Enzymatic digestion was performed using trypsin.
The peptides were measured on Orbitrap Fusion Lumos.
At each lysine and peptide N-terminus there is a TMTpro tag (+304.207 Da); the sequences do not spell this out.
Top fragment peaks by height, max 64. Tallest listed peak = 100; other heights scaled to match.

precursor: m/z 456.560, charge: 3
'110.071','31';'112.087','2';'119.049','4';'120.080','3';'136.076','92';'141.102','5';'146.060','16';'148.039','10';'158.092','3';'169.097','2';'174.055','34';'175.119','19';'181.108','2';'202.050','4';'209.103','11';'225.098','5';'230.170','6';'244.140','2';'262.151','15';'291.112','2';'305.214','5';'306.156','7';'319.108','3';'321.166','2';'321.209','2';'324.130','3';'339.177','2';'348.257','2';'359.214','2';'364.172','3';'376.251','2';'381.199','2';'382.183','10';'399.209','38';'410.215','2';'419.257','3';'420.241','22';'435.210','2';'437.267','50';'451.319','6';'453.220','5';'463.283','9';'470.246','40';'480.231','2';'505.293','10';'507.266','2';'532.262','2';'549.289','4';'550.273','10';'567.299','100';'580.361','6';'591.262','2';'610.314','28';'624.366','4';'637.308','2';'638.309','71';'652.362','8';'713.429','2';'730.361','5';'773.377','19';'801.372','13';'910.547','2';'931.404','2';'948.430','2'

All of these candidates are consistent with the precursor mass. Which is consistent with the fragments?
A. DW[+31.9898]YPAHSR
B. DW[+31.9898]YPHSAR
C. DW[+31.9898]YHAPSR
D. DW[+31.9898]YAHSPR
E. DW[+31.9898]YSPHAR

Answer: A, DW[+31.9898]YPAHSR. Matched b and y ions per candidate: 10 for A, 8 for B, 8 for C, 7 for D and 7 for E.

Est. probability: 90%
Annotation:
175.12 → y1 +R
262.15 → y2 +S
399.21 → y3 +H
470.25 → y4 +A
567.30 → y5 +P
730.36 → y6 +Y
948.43 → y7 +W[+31.9898]
420.24 → b1 +D
638.31 → b2 +W[+31.9898]
801.37 → b3 +Y
158.09 → y1-NH3
244.14 → y2-H2O
381.20 → y3-H2O
382.18 → y3-NH3
453.22 → y4-NH3
549.29 → y5-H2O
550.27 → y5-NH3
931.40 → y7-NH3
610.31 → a2
773.38 → a3
141.10 → internal PA-CO
169.10 → internal PA
181.11 → internal AH-CO
209.10 → internal AH
225.10 → internal HS
306.16 → internal PAH
110.07 → immonium H
112.09 → immonium R-NH3
136.08 → immonium Y
305.21 → whole tag